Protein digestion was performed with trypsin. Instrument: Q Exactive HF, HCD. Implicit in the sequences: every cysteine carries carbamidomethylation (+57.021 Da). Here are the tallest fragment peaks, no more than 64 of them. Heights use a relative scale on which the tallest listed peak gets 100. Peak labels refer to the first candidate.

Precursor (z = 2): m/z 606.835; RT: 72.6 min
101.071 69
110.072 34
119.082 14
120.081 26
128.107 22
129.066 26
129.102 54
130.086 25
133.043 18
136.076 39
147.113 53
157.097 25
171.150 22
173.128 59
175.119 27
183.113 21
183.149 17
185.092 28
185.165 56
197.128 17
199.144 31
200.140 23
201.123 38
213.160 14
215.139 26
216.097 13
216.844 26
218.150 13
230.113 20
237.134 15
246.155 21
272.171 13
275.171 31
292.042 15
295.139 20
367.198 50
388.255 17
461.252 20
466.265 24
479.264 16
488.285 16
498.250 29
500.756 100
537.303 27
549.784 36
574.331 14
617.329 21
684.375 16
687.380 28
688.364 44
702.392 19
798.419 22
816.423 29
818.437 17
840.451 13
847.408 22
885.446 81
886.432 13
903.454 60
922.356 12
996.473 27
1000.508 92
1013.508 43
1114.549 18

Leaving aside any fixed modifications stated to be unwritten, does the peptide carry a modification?
The answer is no.

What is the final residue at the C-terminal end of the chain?
That is arginine (R).

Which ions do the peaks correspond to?
| m/z | ion |
|---|---|
| 175.119 | y1 +R |
| 246.155 | y2 +A |
| 488.285 | y4 +IE |
| 617.329 | y5 +E |
| 688.364 | y6 +A |
| 816.423 | y7 +Q |
| 903.454 | y8 +S |
| 1000.508 | y9 +P |
| 500.756 | y9^2 |
| 213.160 | b2 +LV |
| 798.419 | y7-H2O |
| 885.446 | y8-H2O |
| 886.432 | y8-NH3 |
| 185.165 | a2 |
| 101.071 | immonium Q |

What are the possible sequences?
LVPSQAEIEAR
Estimated confidence: confident, 99%
Competing matches: none

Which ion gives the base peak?
Peak m/z 500.756 -> y9^2: the last 9 residues (PSQAEIEAR), charge 2+.